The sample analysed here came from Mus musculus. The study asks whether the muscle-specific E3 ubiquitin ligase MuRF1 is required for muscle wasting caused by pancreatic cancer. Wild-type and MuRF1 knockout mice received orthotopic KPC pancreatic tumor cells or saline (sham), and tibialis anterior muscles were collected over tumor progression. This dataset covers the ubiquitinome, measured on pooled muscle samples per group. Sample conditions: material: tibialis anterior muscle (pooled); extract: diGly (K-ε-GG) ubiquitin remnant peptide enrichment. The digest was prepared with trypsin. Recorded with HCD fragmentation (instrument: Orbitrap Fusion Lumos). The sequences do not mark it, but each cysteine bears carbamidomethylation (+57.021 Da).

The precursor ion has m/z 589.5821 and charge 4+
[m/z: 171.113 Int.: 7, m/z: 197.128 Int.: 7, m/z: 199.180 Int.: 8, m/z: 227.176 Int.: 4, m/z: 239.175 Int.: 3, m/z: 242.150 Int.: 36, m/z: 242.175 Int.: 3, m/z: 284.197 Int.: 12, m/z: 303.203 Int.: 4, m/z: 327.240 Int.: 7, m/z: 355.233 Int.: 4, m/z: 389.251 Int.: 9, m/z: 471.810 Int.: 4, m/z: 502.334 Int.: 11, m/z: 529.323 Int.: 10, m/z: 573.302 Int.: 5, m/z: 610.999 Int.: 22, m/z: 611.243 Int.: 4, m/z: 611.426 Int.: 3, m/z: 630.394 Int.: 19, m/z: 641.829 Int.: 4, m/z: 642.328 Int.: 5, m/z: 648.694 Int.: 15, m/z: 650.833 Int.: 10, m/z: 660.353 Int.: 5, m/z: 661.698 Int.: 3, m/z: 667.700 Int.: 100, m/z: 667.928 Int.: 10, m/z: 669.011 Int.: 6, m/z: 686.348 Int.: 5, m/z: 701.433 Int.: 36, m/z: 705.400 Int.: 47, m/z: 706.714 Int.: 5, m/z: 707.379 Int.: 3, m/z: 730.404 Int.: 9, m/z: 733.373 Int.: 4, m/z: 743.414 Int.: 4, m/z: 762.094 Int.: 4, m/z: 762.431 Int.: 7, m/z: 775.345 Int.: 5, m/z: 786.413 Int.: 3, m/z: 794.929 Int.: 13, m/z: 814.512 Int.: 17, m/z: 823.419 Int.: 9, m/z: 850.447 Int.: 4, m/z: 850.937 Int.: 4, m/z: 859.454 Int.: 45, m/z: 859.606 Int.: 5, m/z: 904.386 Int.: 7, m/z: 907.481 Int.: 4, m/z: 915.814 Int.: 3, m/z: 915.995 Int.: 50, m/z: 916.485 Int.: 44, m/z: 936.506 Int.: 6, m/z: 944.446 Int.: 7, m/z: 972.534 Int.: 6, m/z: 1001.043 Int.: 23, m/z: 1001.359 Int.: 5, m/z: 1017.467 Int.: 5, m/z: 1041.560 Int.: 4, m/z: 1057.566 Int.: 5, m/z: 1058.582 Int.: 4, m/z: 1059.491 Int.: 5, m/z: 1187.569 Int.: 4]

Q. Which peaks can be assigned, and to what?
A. 667.700 is y17^3 | 915.995 is y15^2 | 705.400 is y18^3 | 859.454 is y14^2 | 242.150 is b3 | 701.433 is y6 | 1001.043 is y17^2 | 610.999 is y15^3 | 630.394 is y5 | 814.512 is y7 | 648.694 is y16^3 | 794.929 is y13^2 | 284.197 is int(GLL) | 502.334 is y4 | 529.323 is y9^2 | 730.404 is y12^2 | 389.251 is y3 | 199.180 is int(LL-CO) | 171.113 is int(GL) | 327.240 is a4 | 762.431 is y20^3 iso1 | 972.534 is y16^2 | 573.302 is y14^3 | 355.233 is b4 | 907.481 is y15-NH3^2 | 850.937 is y14-NH3^2 | 762.094 is y20^3 | 850.447 is y14-H2O^2 | 227.176 is int(LL) | 471.810 is y8^2 | 786.413 is y13-NH3^2

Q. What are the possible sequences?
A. AGLLGLLEEMRDDKLAQLITR - 0.99

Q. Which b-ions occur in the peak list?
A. b3 and b4.

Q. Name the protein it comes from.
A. Myosin-2 (Myh2, G3UW82), residues 774 to 794; it is shared, with other genes numbering 1.